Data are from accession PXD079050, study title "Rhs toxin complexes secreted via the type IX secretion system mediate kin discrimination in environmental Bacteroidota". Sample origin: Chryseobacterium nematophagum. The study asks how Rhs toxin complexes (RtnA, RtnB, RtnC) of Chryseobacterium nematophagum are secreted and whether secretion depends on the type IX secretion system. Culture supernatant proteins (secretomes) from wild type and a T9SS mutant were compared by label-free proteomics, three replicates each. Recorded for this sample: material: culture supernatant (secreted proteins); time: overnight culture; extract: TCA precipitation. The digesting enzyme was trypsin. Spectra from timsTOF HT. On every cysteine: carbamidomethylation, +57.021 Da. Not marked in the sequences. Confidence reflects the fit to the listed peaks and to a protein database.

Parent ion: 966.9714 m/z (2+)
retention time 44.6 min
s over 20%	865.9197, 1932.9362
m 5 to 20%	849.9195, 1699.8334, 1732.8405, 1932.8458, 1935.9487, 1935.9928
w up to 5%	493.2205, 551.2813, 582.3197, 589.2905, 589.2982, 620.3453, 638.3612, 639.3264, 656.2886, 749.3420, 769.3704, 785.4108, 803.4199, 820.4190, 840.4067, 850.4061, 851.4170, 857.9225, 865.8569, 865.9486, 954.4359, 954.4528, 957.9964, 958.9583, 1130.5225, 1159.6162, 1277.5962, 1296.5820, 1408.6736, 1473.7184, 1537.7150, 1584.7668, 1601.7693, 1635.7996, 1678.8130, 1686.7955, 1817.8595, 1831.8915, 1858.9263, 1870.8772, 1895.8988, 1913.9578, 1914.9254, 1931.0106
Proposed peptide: SFPKENLYNALYWCK
ID confidence: highly likely
Alternatives: none in contention
Chemical formula: C91H129N21O24S
Theoretical neutral mass: 1931.9240 Da
Bonds covered: 8 of 14
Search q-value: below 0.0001
Protein match: STAS/SEC14 domain-containing protein (D1631_14490, A0A3M7THL3)
Residues the ladder does not order: S1-F2, K4-E5, N6-Y8, W13-K15
Assignments: precursor+ 1932.9362, y13++ 849.9195, y4+ 656.2886, y7+ 954.4528, b5+ 589.2982, y5+ 769.3704, y12+ 1601.7693, y3+ 493.2205, y6+ 840.4067, b11++ 639.3264, y12-NH3+ 1584.7668